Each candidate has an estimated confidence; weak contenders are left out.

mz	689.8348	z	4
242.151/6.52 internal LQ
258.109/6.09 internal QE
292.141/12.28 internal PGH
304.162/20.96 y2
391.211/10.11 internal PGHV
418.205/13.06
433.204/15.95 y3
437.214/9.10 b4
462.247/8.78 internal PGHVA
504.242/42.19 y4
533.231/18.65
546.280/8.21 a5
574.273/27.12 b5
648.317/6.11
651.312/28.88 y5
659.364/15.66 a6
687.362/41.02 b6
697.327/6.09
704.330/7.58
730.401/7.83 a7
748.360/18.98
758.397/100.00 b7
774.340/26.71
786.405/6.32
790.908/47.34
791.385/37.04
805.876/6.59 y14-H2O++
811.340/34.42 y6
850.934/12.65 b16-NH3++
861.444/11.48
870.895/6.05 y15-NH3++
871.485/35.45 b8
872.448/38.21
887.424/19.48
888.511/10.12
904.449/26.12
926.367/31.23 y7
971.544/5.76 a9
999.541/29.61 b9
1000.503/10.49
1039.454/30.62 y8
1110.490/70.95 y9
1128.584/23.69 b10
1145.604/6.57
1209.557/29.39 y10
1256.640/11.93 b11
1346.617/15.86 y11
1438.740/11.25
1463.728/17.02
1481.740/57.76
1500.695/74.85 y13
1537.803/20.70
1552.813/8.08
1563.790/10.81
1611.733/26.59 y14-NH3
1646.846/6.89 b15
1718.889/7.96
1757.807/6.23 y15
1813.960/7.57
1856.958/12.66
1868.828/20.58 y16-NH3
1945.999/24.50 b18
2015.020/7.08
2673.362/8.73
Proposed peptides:
  DALHHLALQEQPGHVALDC[Carbamidomethyl]FAEER 99%
Modifications: carbamidomethylation on C19 | Molecular formula: C119H182N36O38S | Theoretical neutral mass: 2755.3136 Da | Precursor mass error: -1.3 ppm | Share of listed intensity explained: 64% | Source protein: Bifunctional glutamine synthetase adenylyltransferase/adenylyl-removing enzyme (glnE, A0A7H8UDV3) | Position in protein: 908-931 | Neutral mass: 2755.310 Da | Residues the ladder does not order: D1-H4, P12-G13, E23-R24

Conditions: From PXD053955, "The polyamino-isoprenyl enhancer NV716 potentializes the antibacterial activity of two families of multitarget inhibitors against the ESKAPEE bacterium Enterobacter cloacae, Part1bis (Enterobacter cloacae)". Sample species: Enterobacter cloacae. The sample: strain: ATCC 23355; material: cell lysate; extract: streptavidin enrichment of click-labelled proteins. Enzyme used for proteolysis: trypsin. The mass spectrometer used for acquisition was Q Exactive Plus. These are deconvoluted peaks, so an ion of higher charge, the precursor included, can appear at its 1+ m/z.